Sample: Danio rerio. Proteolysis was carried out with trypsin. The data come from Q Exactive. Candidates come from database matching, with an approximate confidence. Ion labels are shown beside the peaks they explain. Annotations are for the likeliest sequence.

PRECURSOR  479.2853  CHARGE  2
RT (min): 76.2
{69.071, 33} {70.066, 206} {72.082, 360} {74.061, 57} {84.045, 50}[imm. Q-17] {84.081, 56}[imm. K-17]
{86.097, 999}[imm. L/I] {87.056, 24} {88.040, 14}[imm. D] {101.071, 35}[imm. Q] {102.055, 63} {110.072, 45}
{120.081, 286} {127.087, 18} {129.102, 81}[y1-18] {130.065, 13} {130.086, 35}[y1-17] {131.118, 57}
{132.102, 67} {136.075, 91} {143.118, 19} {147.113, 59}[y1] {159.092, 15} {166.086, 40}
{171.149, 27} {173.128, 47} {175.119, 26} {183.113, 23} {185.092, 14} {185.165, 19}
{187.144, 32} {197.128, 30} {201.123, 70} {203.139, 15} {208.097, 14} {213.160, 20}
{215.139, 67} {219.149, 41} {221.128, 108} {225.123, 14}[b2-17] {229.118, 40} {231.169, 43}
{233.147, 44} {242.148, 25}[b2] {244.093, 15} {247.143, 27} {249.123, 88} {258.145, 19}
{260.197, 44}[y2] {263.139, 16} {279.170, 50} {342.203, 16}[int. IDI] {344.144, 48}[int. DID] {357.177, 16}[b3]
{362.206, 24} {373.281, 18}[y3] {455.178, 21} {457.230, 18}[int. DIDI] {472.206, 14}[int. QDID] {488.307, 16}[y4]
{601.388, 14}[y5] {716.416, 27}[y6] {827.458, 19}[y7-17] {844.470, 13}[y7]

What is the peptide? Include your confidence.
IQDIDILK (0.99)

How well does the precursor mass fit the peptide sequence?
Since the calculated m/z is 479.2844, the error works out to +1.9 ppm.

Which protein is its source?
Leucine-rich glioma-inactivated protein 1 (lgi1b, B3DJS9), residues 313 to 320; it is shared, with other genes numbering 1.

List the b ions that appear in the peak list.
b2 and b3.